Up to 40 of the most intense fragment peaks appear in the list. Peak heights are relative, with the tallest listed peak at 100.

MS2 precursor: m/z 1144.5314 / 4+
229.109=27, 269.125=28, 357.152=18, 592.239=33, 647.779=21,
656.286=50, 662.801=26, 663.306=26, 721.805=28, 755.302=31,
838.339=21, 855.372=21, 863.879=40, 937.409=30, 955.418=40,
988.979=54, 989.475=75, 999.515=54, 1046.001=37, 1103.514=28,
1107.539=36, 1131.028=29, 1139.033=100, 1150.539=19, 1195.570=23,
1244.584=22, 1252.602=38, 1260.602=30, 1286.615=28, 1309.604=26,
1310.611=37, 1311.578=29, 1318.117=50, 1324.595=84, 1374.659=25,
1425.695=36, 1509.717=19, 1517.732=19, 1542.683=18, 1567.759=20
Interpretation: unassigned
Observed mass: 4574.096 Da

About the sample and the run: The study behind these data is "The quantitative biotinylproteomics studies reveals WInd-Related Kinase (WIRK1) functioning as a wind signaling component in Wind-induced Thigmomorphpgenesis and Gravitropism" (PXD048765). Material from Arabidopsis thaliana was analysed. The sample: material: aerial parts; treatment: wind 4 m/s for 5 min; genotype: MKK1-TurboID transgenic. The instrument in this experiment was Orbitrap Fusion Lumos.